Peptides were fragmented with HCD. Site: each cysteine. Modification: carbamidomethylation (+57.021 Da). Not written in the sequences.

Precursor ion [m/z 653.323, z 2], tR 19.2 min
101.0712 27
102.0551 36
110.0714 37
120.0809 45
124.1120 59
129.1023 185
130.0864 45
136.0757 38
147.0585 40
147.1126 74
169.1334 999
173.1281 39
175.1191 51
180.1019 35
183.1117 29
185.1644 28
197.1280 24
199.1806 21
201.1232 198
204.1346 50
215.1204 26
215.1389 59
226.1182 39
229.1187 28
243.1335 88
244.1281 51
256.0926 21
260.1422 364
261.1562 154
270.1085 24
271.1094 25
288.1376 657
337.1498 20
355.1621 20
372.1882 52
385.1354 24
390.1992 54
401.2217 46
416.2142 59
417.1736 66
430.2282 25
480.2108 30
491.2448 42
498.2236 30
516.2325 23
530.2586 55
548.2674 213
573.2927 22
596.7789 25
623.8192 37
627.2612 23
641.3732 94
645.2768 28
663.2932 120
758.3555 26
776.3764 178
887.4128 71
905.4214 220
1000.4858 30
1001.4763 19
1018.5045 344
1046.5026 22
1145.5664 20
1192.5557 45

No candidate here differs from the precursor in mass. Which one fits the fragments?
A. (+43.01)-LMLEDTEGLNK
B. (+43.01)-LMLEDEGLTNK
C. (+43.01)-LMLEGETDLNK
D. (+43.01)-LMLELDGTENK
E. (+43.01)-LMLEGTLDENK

The peptide is (+43.01)-LMLELDGTENK (D). Matched b and y ion counts: 8 for A, 8 for B, 8 for C, 12 for D and 9 for E.

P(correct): 99%
Annotation:
147.1126,y1
261.1562,y2
390.1992,y3
491.2448,y4
548.2674,y5
663.2932,y6
776.3764,y7
905.4214,y8
1018.5045,y9
288.1376,b2
401.2217,b3
530.2586,b4
130.0864,y1-NH3
244.1281,y2-NH3
372.1882,y3-H2O
887.4128,y8-H2O
1000.4858,y9-H2O
1001.4763,y9-NH3
129.1023,a1
260.1422,a2
201.1232,int(LD-CO)
215.1389,int(LE-CO)
229.1187,int(LD)
243.1335,int(LE)
102.0551,Imm-E